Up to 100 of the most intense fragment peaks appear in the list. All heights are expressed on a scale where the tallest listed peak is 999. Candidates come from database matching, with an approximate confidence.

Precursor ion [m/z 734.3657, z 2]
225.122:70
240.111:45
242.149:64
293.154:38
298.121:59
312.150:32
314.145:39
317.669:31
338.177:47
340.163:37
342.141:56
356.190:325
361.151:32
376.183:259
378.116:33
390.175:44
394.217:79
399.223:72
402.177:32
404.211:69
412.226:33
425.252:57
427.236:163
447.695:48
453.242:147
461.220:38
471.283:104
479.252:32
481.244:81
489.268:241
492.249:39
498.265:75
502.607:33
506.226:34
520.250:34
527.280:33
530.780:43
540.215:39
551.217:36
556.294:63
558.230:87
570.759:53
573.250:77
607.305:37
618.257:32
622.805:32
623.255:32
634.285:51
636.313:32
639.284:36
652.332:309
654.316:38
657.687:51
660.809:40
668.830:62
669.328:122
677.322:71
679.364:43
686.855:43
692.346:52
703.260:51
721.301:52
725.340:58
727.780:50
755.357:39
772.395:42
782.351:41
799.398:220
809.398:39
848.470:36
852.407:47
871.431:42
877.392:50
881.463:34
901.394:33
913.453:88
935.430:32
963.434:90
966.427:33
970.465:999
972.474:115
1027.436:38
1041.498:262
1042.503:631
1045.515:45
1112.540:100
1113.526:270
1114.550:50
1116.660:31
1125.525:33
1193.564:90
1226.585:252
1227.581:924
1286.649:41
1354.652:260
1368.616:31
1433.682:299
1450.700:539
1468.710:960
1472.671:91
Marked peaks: 376.183 = y3, 489.268 = y4, 652.332 = y5, 799.398 = y6, 913.453 = y7, 970.465 = y8, 1041.498 = y9, 1112.540 = y10, 1226.585 = y11, 1354.652 = y12, 242.149 = b2, 356.190 = b3, 427.236 = b4, 498.265 = b5, 669.328 = b7, 668.830 = y12-H2O 2+, 225.122 = b2-NH3, 338.177 = b3-H2O, 481.244 = b5-NH3, 314.145 = internal QNA, 390.175 = internal AGNF, 506.226 = internal YIND
Leading candidate: LQNAAGNFYINDK - 99%
Modifications: none; Calculated monoisotopic mass: 1466.7154 Da; Mass error: +1.0 ppm; Share of listed intensity explained: 37%; Backbone bonds with an ion: 10 of 12; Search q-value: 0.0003; Observed mass: 1466.717 Da

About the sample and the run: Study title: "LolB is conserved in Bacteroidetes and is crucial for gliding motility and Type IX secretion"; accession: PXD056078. The sample material stems from Flavobacterium johnsoniae. The digest was prepared with trypsin. MS instrument: timsTOF Pro.